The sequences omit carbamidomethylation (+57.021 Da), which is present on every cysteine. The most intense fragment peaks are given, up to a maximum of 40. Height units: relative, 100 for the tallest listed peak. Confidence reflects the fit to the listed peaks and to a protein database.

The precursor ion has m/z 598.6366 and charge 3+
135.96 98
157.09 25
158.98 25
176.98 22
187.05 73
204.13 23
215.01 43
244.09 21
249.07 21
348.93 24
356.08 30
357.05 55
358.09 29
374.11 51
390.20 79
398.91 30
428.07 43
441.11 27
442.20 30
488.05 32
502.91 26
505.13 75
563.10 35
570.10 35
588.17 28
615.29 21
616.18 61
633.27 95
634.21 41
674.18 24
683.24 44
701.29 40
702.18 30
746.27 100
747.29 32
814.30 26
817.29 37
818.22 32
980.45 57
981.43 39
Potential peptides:
* TIEEDIIYAIQDWGK | 99%
Mods: none
Elemental formula: C82H124N18O27
Calculated monoisotopic mass: 1792.8883 Da
Protein match: Capsular polysaccharide biosynthesis protein-like (Tery_3136, Q10ZQ8)
Location: 45-59
Observed mass: 1792.888 Da
Order not shown by the fragments: T1-I2, E3-D5, G14-K15
Peak labels: {"135.96": "immonium Y", "158.98": "immonium W", "187.05": "a2", "204.13": "y2", "215.01": "b2", "390.20": "y3", "505.13": "y4", "588.17": "b5", "615.29": "y5-H2O", "633.27": "y5", "634.21": "y5+i", "683.24": "b6-H2O", "701.29": "b6", "746.27": "y6", "747.29": "y6+i", "814.30": "b7", "817.29": "y7", "980.45": "y8", "981.43": "y8+i"}

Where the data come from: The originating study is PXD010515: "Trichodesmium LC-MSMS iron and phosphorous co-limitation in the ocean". The sample derives from Trichodesmium erythraeum IMS101. Sample details: strain: IMS101. Digestion enzyme: trypsin. For these measurements the instrument was Orbitrap Fusion. The fragment scans are low resolution (about ±0.5 m/z).